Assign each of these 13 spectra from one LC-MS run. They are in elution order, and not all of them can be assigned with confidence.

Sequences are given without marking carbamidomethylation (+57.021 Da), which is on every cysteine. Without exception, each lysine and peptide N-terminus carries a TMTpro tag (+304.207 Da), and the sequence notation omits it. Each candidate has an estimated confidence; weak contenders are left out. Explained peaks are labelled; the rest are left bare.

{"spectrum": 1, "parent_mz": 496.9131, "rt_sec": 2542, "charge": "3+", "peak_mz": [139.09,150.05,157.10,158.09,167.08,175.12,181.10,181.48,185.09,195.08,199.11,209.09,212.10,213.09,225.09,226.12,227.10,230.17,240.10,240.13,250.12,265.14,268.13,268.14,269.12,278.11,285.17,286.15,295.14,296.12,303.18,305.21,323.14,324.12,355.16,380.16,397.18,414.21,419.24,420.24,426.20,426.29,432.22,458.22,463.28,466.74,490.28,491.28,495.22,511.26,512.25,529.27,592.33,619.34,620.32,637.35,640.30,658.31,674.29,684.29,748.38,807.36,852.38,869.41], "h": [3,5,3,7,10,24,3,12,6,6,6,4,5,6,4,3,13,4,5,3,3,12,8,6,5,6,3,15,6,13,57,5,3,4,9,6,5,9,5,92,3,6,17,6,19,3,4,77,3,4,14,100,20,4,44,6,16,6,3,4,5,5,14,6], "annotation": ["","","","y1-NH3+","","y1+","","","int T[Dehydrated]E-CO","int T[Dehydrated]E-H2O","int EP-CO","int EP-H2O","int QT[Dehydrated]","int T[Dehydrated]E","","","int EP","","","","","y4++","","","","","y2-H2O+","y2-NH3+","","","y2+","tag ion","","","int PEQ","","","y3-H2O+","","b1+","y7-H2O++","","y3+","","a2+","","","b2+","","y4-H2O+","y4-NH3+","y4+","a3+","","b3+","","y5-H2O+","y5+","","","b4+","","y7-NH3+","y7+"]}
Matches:
#1 DAEQT[Dehydrated]EPEQR | 85%
#2 something else | 15%
Backbone bonds with an ion: 9 of 9; Source protein: Microtubule-associated protein 1A (Map1a, Q9QYR6); Residues: 1916-1925; Observed mass: 1487.717 Da; Order taken from the database: none

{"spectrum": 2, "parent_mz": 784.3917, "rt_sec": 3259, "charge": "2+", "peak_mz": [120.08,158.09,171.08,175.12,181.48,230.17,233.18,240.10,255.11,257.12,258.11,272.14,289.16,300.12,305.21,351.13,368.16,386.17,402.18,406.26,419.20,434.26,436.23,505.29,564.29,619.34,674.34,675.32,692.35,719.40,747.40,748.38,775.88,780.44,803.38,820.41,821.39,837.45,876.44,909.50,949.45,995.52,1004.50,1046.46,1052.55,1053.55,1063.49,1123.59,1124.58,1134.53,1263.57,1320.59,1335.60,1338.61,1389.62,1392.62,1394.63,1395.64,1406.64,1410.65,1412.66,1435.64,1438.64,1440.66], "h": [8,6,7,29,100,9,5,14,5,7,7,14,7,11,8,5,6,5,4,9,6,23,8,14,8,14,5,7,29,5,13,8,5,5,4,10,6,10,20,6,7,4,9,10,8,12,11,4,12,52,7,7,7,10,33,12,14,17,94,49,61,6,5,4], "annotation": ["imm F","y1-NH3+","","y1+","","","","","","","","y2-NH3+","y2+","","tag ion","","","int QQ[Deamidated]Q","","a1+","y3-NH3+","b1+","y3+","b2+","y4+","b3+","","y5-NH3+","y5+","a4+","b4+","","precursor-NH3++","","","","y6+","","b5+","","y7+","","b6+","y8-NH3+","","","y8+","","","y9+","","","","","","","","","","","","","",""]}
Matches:
#1 EANQQ[Deamidated]QQFNR | 65%
#2 EANQ[Deamidated]QQQFNR | 35%
The peaks do not settle the modification site.
Observed mass: 1566.769 Da

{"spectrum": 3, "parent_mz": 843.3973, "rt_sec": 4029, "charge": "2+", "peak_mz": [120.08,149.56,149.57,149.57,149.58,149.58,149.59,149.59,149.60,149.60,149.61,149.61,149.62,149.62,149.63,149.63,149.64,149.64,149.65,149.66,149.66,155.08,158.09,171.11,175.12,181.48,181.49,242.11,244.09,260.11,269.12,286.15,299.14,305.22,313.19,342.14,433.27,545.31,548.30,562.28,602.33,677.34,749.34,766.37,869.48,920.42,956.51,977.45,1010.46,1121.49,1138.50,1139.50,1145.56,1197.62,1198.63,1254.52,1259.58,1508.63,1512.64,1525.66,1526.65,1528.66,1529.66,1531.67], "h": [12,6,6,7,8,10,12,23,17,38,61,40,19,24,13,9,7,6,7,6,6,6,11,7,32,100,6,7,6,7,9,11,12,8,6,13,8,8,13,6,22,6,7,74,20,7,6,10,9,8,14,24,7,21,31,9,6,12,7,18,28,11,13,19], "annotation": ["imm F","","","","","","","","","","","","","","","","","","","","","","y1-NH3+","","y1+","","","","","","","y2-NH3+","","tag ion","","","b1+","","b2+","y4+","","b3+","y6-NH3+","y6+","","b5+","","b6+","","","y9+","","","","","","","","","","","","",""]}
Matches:
#1 QDEQN[Deamidated]GFMQQR | 99%
Backbone bonds with an ion: 7 of 10; Source protein: Protein piccolo (Pclo, Q9QYX7); Residues: 1912-1922; Observed mass: 1684.780 Da; Order taken from the database: Q4-N5, M8-Q10

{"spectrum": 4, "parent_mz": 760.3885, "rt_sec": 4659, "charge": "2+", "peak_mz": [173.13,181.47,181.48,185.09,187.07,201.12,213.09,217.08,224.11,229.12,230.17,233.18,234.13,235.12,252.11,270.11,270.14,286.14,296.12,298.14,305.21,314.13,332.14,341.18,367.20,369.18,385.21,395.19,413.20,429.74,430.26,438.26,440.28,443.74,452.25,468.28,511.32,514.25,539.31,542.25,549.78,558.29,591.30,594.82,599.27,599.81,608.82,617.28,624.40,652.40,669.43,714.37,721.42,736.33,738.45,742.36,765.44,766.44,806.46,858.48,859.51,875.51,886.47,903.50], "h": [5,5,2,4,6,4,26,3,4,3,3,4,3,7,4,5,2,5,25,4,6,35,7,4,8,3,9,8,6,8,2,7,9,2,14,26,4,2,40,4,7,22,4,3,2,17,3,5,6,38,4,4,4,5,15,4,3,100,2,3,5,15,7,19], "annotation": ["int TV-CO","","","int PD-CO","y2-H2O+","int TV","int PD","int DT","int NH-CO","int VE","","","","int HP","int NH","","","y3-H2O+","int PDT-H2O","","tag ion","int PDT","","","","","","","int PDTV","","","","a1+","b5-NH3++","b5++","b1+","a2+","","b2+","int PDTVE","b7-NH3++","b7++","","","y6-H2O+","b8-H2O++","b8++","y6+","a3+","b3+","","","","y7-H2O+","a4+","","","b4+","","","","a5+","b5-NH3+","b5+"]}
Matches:
#1 YALNHPDTVEG | 99%
Backbone bonds with an ion: 7 of 10; Observed mass: 1518.762 Da; Order taken from the database: P6-D7, V9-G11

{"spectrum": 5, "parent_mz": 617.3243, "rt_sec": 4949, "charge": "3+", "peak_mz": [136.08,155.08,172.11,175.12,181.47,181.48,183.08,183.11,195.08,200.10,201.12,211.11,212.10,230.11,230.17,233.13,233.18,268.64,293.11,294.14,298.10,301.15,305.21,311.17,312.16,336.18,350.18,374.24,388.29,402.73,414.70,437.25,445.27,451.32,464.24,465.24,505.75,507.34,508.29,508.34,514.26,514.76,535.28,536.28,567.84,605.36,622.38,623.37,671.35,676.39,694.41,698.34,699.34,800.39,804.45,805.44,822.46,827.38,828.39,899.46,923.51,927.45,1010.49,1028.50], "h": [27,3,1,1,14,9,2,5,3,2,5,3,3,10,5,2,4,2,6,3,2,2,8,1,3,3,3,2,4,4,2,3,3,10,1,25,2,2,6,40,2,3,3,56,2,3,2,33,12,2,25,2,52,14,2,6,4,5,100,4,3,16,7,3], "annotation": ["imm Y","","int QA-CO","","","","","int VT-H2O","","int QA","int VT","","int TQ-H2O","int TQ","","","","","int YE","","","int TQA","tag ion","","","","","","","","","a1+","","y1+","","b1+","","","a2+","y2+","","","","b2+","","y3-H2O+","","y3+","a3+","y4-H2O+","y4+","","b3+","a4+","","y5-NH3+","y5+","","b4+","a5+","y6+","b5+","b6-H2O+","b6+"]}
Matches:
#1 CAYEVTQAN[Deamidated]GK | 99%
Backbone bonds with an ion: 10 of 10; Source protein: Syntaxin-binding protein 1 (STXBP1, P61764); Residues: 552-562; Observed mass: 1848.951 Da; Order taken from the database: none

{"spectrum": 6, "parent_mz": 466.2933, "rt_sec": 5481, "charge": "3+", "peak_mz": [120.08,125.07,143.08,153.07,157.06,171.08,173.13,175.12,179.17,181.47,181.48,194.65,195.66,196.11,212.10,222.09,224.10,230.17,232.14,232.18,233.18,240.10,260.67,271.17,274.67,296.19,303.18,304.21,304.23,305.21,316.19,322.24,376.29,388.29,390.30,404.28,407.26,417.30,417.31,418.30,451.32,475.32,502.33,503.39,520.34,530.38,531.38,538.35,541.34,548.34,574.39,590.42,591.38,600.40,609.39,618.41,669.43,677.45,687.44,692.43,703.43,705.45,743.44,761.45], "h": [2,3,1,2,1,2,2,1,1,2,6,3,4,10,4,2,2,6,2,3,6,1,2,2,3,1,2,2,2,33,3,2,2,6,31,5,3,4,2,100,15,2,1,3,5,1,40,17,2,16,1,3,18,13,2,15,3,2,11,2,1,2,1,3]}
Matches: unidentified
Observed mass: 1395.858 Da

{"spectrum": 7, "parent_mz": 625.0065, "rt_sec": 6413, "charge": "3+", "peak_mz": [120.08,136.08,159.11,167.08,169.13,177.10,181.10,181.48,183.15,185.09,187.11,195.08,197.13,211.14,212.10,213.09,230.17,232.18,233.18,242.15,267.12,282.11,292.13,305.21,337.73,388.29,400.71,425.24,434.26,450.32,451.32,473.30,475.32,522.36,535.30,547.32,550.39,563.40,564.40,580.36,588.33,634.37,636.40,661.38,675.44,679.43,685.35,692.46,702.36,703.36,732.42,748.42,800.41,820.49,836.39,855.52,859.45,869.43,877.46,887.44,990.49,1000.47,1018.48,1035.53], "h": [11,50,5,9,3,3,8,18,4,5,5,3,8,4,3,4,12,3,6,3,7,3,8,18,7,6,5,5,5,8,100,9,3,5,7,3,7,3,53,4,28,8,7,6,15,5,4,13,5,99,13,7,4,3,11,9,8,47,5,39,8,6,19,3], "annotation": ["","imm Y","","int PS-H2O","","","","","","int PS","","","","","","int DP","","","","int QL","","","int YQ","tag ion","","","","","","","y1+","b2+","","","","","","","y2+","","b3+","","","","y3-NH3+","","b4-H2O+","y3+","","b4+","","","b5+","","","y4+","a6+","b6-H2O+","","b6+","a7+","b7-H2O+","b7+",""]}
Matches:
#1 PADDPSMYQLK | 99%
Backbone bonds with an ion: 9 of 10; Source protein: Talin-2 (Tln2, Q71LX4); Residues: 2017-2027; Observed mass: 1871.998 Da; Order taken from the database: P1-A2

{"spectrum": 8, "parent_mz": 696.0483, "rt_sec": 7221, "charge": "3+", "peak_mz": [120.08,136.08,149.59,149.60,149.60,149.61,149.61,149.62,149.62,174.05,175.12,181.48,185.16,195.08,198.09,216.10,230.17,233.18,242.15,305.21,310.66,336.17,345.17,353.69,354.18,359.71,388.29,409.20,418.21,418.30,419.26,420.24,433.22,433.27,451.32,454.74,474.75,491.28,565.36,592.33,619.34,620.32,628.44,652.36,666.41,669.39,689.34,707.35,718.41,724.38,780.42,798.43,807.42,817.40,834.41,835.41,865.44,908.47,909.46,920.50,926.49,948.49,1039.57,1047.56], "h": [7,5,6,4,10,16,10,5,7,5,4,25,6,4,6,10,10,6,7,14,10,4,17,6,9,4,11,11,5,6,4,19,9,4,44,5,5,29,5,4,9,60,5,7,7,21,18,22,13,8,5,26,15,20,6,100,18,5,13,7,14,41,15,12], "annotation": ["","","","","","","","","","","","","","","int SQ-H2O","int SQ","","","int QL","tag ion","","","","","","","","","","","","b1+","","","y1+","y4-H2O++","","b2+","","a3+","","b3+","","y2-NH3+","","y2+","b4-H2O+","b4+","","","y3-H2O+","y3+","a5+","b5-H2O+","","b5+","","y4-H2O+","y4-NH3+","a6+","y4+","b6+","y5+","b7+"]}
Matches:
#1 DAESQLVLQEW[Dioxidation]K | 90%
Backbone bonds with an ion: 11 of 11; Observed mass: 2085.123 Da; Order taken from the database: none

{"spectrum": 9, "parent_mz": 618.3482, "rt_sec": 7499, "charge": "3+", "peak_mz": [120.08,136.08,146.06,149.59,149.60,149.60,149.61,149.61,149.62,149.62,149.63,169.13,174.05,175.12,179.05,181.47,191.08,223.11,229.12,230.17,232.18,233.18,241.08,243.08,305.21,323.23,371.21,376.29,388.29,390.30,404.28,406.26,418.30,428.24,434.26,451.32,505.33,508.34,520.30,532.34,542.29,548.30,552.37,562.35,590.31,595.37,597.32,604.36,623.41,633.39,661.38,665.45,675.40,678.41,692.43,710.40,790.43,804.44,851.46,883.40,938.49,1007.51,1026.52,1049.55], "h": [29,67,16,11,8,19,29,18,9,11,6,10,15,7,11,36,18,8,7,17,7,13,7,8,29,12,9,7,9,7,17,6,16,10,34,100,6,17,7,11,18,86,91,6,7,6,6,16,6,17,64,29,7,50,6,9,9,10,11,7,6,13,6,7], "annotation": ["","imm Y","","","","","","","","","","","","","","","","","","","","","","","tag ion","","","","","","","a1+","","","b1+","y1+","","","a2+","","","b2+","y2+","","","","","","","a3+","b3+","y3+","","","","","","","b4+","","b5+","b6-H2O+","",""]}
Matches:
#1 ENLW[Trp->Kynurenin]SSYLTK | 90%
Backbone bonds with an ion: 8 of 9; Observed mass: 1852.023 Da; Order taken from the database: S6-Y7

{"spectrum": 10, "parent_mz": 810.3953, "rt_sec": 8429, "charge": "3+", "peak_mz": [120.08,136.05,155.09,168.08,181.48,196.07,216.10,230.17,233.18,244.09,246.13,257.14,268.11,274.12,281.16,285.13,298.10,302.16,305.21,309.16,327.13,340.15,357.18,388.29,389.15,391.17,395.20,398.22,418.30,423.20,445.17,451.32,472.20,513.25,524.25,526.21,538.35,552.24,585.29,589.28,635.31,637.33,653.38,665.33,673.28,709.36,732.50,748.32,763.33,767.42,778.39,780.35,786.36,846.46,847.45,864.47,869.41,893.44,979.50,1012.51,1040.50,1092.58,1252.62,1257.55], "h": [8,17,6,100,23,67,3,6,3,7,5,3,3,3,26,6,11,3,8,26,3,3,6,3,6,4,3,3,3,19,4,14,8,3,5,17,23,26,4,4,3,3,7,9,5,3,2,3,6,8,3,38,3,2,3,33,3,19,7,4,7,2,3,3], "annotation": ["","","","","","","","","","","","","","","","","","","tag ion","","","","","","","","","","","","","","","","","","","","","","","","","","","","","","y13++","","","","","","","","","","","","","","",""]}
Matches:
#1 QRNLSCGSDNDSSQLMRR isolated at M+1 | 15%
#2 MRSGQCAAGAPVLQ[Deamidated]FTNCR | 15%
#3 MRSGQCAAGAPVLQFTN[Deamidated]CR | 10%
#4 something else | 60%
Observed mass: 2428.164 Da (M+1 peak)

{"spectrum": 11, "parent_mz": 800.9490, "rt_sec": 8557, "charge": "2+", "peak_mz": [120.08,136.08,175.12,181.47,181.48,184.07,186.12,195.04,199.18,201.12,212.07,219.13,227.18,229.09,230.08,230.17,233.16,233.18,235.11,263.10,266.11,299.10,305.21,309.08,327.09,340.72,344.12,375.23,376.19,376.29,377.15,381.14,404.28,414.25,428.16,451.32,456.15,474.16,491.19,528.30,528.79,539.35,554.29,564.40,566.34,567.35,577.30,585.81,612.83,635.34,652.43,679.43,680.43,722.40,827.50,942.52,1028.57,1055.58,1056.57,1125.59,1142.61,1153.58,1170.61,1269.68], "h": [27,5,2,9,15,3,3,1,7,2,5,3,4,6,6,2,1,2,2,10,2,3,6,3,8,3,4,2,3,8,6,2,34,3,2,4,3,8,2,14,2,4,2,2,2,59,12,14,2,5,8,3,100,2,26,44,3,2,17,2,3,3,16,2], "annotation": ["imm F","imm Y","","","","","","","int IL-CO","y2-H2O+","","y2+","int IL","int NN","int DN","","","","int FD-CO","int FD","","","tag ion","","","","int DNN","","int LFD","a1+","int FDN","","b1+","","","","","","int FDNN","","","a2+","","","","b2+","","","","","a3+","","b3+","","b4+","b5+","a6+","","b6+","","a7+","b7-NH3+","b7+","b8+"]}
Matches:
#1 VYLFDNNVILS | 99%
Backbone bonds with an ion: 9 of 10; Source protein: CDP-diacylglycerol--glycerol-3-phosphate 3-phosphatidyltransferase, mitochondrial (Pgs1, Q8BHF7); Residues: 220-230; Observed mass: 1599.883 Da; Order taken from the database: L10-S11

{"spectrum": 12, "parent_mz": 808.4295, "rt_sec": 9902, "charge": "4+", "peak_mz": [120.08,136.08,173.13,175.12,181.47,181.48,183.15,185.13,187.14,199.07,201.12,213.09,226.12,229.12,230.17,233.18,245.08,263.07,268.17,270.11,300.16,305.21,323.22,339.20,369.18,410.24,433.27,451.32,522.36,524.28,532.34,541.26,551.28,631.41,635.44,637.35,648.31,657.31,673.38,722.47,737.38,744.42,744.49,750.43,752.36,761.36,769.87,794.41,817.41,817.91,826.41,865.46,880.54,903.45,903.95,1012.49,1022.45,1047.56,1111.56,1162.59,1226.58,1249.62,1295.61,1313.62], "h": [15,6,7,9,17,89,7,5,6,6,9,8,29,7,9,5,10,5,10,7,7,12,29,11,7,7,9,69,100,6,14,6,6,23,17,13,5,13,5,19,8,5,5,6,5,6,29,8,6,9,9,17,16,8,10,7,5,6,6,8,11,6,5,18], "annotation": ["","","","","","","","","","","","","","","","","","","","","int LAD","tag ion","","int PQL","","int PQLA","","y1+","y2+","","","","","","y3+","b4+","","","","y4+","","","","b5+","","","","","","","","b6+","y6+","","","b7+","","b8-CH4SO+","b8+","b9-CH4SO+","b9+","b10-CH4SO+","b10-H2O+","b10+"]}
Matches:
#1 STGSIDM[Oxidation]VDSPQLATLADEVSASLAK | 90%
Backbone bonds with an ion: 12 of 25; Observed mass: 3229.689 Da; Order taken from the database: S1-S4, P11-V20, S21-A22

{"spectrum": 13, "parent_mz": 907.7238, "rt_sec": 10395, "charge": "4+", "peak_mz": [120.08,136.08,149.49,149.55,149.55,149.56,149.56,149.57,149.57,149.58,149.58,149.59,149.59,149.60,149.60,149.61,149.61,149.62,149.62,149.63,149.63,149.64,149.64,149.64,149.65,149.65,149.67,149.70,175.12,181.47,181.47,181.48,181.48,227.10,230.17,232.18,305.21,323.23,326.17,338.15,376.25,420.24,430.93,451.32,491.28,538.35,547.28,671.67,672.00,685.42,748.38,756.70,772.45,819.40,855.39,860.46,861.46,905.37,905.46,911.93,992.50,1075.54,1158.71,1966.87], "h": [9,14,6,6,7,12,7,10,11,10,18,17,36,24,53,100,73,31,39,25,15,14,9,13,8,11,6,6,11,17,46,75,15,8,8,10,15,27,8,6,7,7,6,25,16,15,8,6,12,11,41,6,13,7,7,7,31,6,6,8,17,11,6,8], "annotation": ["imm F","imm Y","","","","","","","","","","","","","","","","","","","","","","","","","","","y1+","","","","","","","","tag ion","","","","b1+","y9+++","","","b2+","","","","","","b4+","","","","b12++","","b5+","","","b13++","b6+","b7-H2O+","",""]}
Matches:
#1 ADQELMTYSHDNIICGITSVSFSKSGR isolated at M+3 | 90%
Backbone bonds with an ion: 9 of 26; Observed mass: 3626.866 Da (M+3 peak); Order taken from the database: Q3-E4, T7-N12, I14-T18, S19-G26

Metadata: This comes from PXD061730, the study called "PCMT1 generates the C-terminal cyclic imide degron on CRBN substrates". The study's record names Homo sapiens and Mus musculus. Conditions of this sample: run type: fraction series; material: hippocampus; tmt channels: wild type and Crbn knockout mice (4 each); fraction: 4. Digestion: trypsin. Instrument = Orbitrap Eclipse; fragmentation = HCD.